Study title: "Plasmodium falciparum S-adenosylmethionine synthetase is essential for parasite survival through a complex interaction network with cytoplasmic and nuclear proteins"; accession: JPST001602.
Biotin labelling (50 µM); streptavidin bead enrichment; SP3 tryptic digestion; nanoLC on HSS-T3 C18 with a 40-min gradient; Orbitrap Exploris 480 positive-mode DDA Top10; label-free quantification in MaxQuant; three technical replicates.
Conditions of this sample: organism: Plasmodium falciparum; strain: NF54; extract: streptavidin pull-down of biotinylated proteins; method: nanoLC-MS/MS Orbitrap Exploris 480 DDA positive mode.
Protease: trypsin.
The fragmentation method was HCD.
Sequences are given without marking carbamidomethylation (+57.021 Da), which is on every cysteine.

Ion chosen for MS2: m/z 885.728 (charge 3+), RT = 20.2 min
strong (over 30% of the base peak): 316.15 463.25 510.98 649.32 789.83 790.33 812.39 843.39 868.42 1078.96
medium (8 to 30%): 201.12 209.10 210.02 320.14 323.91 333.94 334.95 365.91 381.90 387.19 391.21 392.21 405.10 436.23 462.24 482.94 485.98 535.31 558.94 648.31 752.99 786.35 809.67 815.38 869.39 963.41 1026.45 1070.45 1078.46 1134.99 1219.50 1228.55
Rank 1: SIDALTENENNKNDAECSDSTTVK
How sure: 90%
Alternative assignments: none found
Modified residues: only the fixed ones | Elemental formula: C104H171N31O48S | Intensity explained: 26% | Neutral mass: 2654.162 Da
Peak labels:
- y5, 535.31
- y9, 1026.45
- y17++, 963.41
- y19++ +TE, 1078.46
- y20++ +L, 1134.99
- b2 +SI, 201.12
- b3 +D, 316.15
- b4 +A, 387.19
- b15++, 815.38
- y22-NH3++, 1219.50
- b10-NH3, 1070.45
- y19++ isotope, 1078.96